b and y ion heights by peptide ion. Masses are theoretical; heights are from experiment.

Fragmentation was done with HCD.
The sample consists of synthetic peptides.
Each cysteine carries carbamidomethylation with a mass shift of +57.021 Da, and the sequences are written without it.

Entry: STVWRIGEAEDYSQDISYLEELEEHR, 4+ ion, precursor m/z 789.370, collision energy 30
175.119 35 y_1
189.087 57 b_2
288.155 5 b_3
312.178 34 y_2
315.672 3 b_5(2+)
441.220 29 y_3
465.246 3 b_8(2+)
471.220 3 y_7(2+)
500.764 4 b_9(2+)
527.762 10 y_8(2+)
565.285 3 b_10(2+)
570.263 42 y_4
609.293 10 y_9(2+)
622.799 3 b_11(2+)
630.336 30 b_5
652.810 43 y_10(2+)
683.347 42 y_5
709.352 28 y_11(2+)
743.420 15 b_6
766.865 43 y_12(2+)
800.441 12 b_7
812.390 53 y_6
830.894 24 y_13(2+)
874.410 65 y_14(2+)
929.484 42 b_8
941.432 100 y_7
955.942 18 y_15(2+)
956.442 47 y_23(3+)
989.465 20 y_24(3+)
1000.521 28 b_9
1013.455 27 y_16(2+)
1054.516 65 y_8
1129.564 14 b_10
1217.580 38 y_9
1244.591 47 b_11
1304.612 77 y_10
1417.696 10 y_11
1532.723 12 y_12

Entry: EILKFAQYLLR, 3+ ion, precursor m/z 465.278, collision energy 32
175.119 29 y_1
201.147 3 y_3(2+)
243.134 4 b_2
282.679 2 y_4(2+)
288.203 51 y_2
401.287 71 y_3
519.808 19 y_8(2+)
564.350 100 y_4
576.350 8 y_9(2+)
692.409 17 y_5
763.446 25 y_6
910.515 47 y_7

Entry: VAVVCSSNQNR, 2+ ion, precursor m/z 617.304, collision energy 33
171.113 52 b_2
175.119 7 y_1
270.181 45 b_3
289.162 4 y_2
369.250 5 b_4
417.220 3 y_3
433.183 18 y_7(2+)
482.717 7 y_8(2+)
531.263 5 y_4
532.251 3 y_9(2+)
567.770 1 y_10(2+)
618.295 18 y_5
705.327 42 y_6
865.358 100 y_7
964.427 57 y_8
1063.495 16 y_9
1134.532 5 y_10

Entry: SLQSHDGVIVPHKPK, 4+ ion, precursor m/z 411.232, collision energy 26
147.113 9 y_1
201.123 24 b_2
244.166 7 y_2
255.163 1 y_4(2+)
303.690 49 y_5(2+)
353.224 7 y_6(2+)
372.261 9 y_3
409.572 5 y_11(3+)
409.766 3 y_7(2+)
424.223 2 b_12(3+)
438.582 19 y_12(3+)
481.269 27 y_13(3+)
487.811 4 y_9(2+)
509.319 9 y_4
518.963 7 y_14(3+)
545.324 6 y_10(2+)
553.273 1 b_5
567.301 9 b_11(2+)
606.372 100 y_5
613.854 5 y_11(2+)
657.370 6 y_12(2+)
705.441 9 y_6
721.399 2 y_13(2+)
818.525 3 y_7
824.390 5 b_8
937.474 1 b_9